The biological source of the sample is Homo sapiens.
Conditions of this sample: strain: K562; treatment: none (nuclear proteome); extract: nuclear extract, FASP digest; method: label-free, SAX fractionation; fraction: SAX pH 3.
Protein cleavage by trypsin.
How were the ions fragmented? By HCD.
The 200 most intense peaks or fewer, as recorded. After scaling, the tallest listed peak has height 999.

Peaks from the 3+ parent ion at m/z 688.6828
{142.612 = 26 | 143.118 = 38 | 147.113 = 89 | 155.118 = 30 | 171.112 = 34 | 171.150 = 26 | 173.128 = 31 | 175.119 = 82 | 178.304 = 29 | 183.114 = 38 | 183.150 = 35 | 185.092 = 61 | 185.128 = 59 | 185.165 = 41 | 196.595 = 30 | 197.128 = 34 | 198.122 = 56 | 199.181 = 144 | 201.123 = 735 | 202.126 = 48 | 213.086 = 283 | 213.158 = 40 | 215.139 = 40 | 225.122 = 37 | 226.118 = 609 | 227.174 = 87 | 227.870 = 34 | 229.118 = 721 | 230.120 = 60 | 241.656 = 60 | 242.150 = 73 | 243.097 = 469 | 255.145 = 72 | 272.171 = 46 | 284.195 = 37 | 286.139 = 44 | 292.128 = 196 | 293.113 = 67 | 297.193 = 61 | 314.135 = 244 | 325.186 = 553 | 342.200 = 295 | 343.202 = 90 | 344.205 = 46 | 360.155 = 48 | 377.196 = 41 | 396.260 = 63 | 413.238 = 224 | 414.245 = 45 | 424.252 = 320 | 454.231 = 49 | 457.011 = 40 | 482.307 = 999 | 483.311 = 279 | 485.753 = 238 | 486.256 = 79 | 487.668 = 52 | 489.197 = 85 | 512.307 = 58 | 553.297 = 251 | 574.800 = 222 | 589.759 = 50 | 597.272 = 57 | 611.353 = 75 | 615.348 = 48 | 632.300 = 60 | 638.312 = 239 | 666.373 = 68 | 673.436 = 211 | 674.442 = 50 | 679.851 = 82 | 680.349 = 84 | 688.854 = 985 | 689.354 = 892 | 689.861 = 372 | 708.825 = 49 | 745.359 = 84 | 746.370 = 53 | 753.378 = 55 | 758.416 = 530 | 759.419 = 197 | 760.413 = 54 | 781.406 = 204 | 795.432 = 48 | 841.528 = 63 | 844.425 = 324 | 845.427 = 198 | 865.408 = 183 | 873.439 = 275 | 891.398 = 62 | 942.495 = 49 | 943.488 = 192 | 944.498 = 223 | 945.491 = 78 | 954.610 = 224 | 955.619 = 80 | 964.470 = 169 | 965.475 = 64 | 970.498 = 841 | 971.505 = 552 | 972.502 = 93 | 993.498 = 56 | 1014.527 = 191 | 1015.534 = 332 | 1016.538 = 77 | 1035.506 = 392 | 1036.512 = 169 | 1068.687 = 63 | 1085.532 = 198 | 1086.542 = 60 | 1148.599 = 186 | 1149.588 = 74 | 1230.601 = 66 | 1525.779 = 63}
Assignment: (+42.01)-AEAPQVVEIDPDFEPLPR
Est. probability: 99%
Formula: C93H142N22O31
Precursor mass error: +2.6 ppm
Bond coverage: 12 of 17
Source protein: Forkhead box protein O1 (FOXO1, Q12778)
Residues: 2-19
Measured neutral mass: 2063.027 Da
Residues the ladder does not order: A1-E2, P4-Q5, V7-I9, P15-L16
Peaks accounted for:
175.119,y_1
241.656,y_4(2+)
243.097,b_2
255.145,y_2-NH3
272.171,y_2
286.139,a_3
314.135,b_3
325.186,PQV internal
342.200,VEI internal
343.202,VEI internal+i
344.205,VEI internal+2i
360.155,PDF internal
424.252,PQVV internal
482.307,y_4
483.311,y_4+i
485.753,y_8(2+)
486.256,y_8(2+)+i
489.197,PDFE internal
553.297,PQVVE internal
611.353,y_5
638.312,b_6
758.416,y_6
759.419,y_6+i
873.439,y_7
970.498,y_8
971.505,y_8+i
972.502,y_8+2i
1085.532,y_9
1086.542,y_9+i
1525.779,y_13